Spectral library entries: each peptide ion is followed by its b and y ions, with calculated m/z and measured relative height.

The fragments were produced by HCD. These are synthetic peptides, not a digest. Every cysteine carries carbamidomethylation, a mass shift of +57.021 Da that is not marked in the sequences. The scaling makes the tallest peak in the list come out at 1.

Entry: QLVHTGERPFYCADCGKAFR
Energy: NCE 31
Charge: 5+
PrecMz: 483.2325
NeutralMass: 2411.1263
peaks:
  - [175.119, 0.178, "y1"]
  - [239.642, 0.021, "b4^2"]
  - [242.150, 0.033, "b2"]
  - [261.163, 0.048, "y4^2"]
  - [289.674, 0.105, "y5^2"]
  - [322.187, 0.127, "y2"]
  - [362.160, 0.040, "y9^3"]
  - [369.689, 1.000, "y6^2"]
  - [393.224, 0.693, "y3"]
  - [427.203, 0.320, "y7^2"]
  - [443.563, 0.026, "b11^3"]
  - [461.249, 0.138, "b8^2"]
  - [462.721, 0.606, "y8^2"]
  - [497.888, 0.028, "y12^3"]
  - [521.319, 0.138, "y4"]
  - [542.737, 0.459, "y9^2"]
  - [549.922, 0.033, "y13^3"]
  - [578.341, 0.416, "y5"]
  - [583.309, 0.027, "b10^2"]
  - [592.936, 0.036, "y14^3"]
  - [611.943, 0.350, "y15^3"]
  - [612.271, 0.436, "b15^3"]
  - [624.268, 0.082, "y10^2"]
  - [645.626, 0.475, "y16^3"]
  - [664.841, 0.085, "b11^2"]
  - [691.312, 0.135, "y17^3"]
  - [738.372, 0.181, "y6"]
  - [746.329, 0.025, "y12^2"]
  - [853.398, 0.161, "y7"]
  - [917.412, 0.044, "y15^2"]
  - [917.904, 0.045, "b15^2"]
  - [924.436, 0.074, "y8"]
  - [1084.466, 0.028, "y9"]

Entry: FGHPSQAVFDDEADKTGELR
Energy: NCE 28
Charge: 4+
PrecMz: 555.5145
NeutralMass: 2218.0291
peaks:
  - [175.119, 0.022, "y1"]
  - [263.624, 0.004, "b5^2"]
  - [288.203, 0.078, "y2"]
  - [327.653, 0.045, "b6^2"]
  - [340.177, 0.003, "y9^3"]
  - [342.156, 0.044, "b3"]
  - [352.208, 0.009, "y6^2"]
  - [363.172, 0.108, "b7^2"]
  - [409.722, 0.009, "y7^2"]
  - [412.706, 0.042, "b8^2"]
  - [417.246, 0.004, "y3"]
  - [439.209, 0.003, "b4"]
  - [445.241, 0.031, "y8^2"]
  - [465.884, 0.073, "y12^3"]
  - [474.267, 0.034, "y4"]
  - [486.240, 0.005, "b9^2"]
  - [498.907, 0.015, "y13^3"]
  - [509.762, 0.059, "y9^2"]
  - [526.241, 0.015, "b5"]
  - [567.275, 0.173, "y10^2"]
  - [575.315, 0.053, "y5"]
  - [624.789, 0.303, "y11^2"]
  - [626.634, 0.010, "y17^3"]
  - [654.299, 0.069, "b6"]
  - [672.320, 0.004, "y18^3"]
  - [691.328, 0.022, "y19^3"]
  - [698.323, 1.000, "y12^2"]
  - [703.410, 0.027, "y6"]
  - [725.337, 0.356, "b7"]
  - [747.857, 0.130, "y13^2"]
  - [783.376, 0.058, "y14^2"]
  - [818.437, 0.028, "y7"]
  - [824.405, 0.087, "b8"]
  - [889.474, 0.024, "y8"]
  - [939.447, 0.008, "y17^2"]
  - [1018.516, 0.006, "y9"]

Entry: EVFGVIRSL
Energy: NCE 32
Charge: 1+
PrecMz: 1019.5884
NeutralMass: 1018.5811
peaks:
  - [229.118, 0.213, "b2"]
  - [375.235, 0.247, "y3"]
  - [433.208, 1.000, "b4"]
  - [488.319, 0.227, "y4"]
  - [532.277, 0.859, "b5"]
  - [801.462, 0.962, "b7"]
  - [888.494, 0.329, "b8"]
  - [890.546, 0.951, "y8"]

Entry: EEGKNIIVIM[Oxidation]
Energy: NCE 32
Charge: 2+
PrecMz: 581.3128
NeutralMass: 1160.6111
peaks:
  - [166.053, 1.000, "y1"]
  - [259.092, 0.015, "b2"]
  - [279.137, 0.589, "y2"]
  - [336.172, 0.006, "b6^2"]
  - [378.206, 0.063, "y3"]
  - [392.714, 0.011, "b7^2"]
  - [442.248, 0.006, "b8^2"]
  - [444.209, 0.014, "b4"]
  - [491.290, 0.008, "y4"]
  - [558.252, 0.049, "b5"]
  - [671.336, 0.143, "b6"]
  - [784.420, 0.127, "b7"]
  - [883.488, 0.149, "b8"]
  - [903.533, 0.020, "y8"]
  - [996.572, 0.024, "b9"]

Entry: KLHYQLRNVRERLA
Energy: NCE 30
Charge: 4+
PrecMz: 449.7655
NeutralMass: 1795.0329
peaks:
  - [242.186, 0.036, "b2"]
  - [473.272, 0.131, "y11^3"]
  - [518.959, 1.000, "y12^3"]
  - [556.653, 0.967, "y13^3"]
  - [709.405, 0.025, "y11^2"]

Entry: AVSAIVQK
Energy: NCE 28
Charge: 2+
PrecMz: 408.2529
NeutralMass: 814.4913
peaks:
  - [147.113, 0.032, "y1"]
  - [171.113, 0.268, "b2"]
  - [244.166, 0.010, "y4^2"]
  - [258.145, 0.091, "b3"]
  - [275.171, 0.120, "y2"]
  - [279.684, 0.001, "y5^2"]
  - [323.200, 0.013, "y6^2"]
  - [329.182, 0.010, "b4"]
  - [372.734, 0.010, "y7^2"]
  - [374.240, 0.135, "y3"]
  - [442.266, 0.007, "b5"]
  - [487.324, 0.105, "y4"]
  - [541.334, 0.003, "b6"]
  - [558.361, 0.089, "y5"]
  - [645.393, 1.000, "y6"]
  - [744.461, 0.021, "y7"]

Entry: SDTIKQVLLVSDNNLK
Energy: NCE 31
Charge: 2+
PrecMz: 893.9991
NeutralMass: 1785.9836
peaks:
  - [147.113, 0.132, "y1"]
  - [304.114, 0.853, "b3"]
  - [488.283, 0.251, "y4"]
  - [673.352, 0.583, "b6"]
  - [685.904, 0.205, "y12^2"]
  - [690.342, 0.833, "y6"]
  - [772.420, 0.417, "b7"]
  - [789.410, 0.725, "y7"]
  - [902.494, 0.507, "y8"]
  - [998.588, 0.217, "b9"]
  - [1015.578, 1.000, "y9"]
  - [1097.656, 0.244, "b10"]
  - [1114.647, 0.572, "y10"]
  - [1370.800, 0.258, "y12"]

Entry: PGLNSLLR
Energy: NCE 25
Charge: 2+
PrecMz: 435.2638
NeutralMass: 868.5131
peaks:
  - [155.081, 0.361, "b2"]
  - [175.119, 0.132, "y1"]
  - [268.166, 0.174, "b3"]
  - [382.208, 0.093, "b4"]
  - [401.287, 0.106, "y3"]
  - [488.319, 0.222, "y4"]
  - [602.362, 0.479, "y5"]
  - [715.446, 0.325, "y6"]
  - [772.468, 1.000, "y7"]

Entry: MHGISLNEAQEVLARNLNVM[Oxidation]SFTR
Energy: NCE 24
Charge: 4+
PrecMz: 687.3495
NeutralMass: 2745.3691
peaks:
  - [175.119, 0.019, "y1"]
  - [269.107, 0.085, "b2"]
  - [276.167, 0.019, "y2"]
  - [326.128, 0.020, "b3"]
  - [329.155, 0.065, "y5^2"]
  - [377.189, 0.055, "b7^2"]
  - [378.689, 0.079, "y6^2"]
  - [423.235, 0.031, "y3"]
  - [435.711, 0.028, "y7^2"]
  - [439.212, 0.087, "b4"]
  - [441.711, 0.403, "b8^2"]
  - [477.229, 0.248, "b9^2"]
  - [479.926, 0.015, "y12^3"]
  - [492.253, 0.014, "y8^2"]
  - [510.267, 0.146, "y4"]
  - [526.244, 0.054, "b5"]
  - [541.258, 0.175, "b10^2"]
  - [550.619, 0.029, "b15^3"]
  - [555.963, 0.016, "y14^3"]
  - [588.633, 0.022, "b16^3"]
  - [598.649, 0.082, "y15^3"]
  - [605.780, 0.429, "b11^2"]
  - [622.328, 0.071, "y16^3"]
  - [626.328, 0.026, "b17^3"]
  - [627.325, 0.139, "y10^2"]
  - [639.328, 0.139, "b6"]
  - [655.314, 0.183, "b12^2"]
  - [657.302, 0.217, "y5"]
  - [662.843, 0.554, "y11^2"]
  - [664.342, 0.060, "b18^3"]
  - [665.342, 0.021, "y17^3"]
  - [697.365, 0.064, "b19^3"]
  - [703.357, 0.023, "y18^3"]
  - [711.856, 0.062, "b13^2"]
  - [719.385, 1.000, "y12^2"]
  - [741.051, 0.010, "y19^3"]
  - [747.375, 0.020, "b14^2"]
  - [753.371, 0.192, "b7"]
  - [756.371, 0.108, "y6"]
  - [768.919, 0.726, "y13^2"]
  - [770.062, 0.010, "y20^3"]
  - [825.425, 0.096, "b15^2"]
  - [833.441, 0.845, "y14^2"]
  - [870.414, 0.106, "y7"]
  - [882.414, 0.388, "b8"]
  - [897.470, 0.711, "y15^2"]
  - [932.989, 0.115, "y16^2"]
  - [938.989, 0.058, "b17^2"]
  - [953.451, 0.242, "b9"]
  - [996.010, 0.094, "b18^2"]
  - [997.510, 0.063, "y17^2"]
  - [1045.544, 0.027, "b19^2"]
  - [1054.531, 0.012, "y18^2"]
  - [1081.510, 0.067, "b10"]
  - [1210.552, 0.060, "b11"]
  - [1309.620, 0.021, "b12"]

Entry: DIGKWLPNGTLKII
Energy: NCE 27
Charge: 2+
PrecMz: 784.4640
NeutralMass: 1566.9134
peaks:
  - [132.102, 0.065, "y1"]
  - [229.118, 0.093, "b2"]
  - [245.186, 0.124, "y2"]
  - [373.281, 0.161, "y3"]
  - [414.235, 0.147, "b4"]
  - [486.365, 0.044, "y4"]
  - [600.314, 0.150, "b5"]
  - [662.375, 0.093, "b12^2"]
  - [670.408, 0.305, "y12^2"]
  - [713.398, 0.532, "b6"]
  - [718.917, 1.000, "b13^2"]
  - [726.951, 0.270, "y13^2"]
  - [855.530, 0.624, "y8"]
  - [968.614, 0.138, "y9"]
  - [1082.563, 0.063, "b10"]
  - [1154.693, 0.276, "y10"]
  - [1195.647, 0.235, "b11"]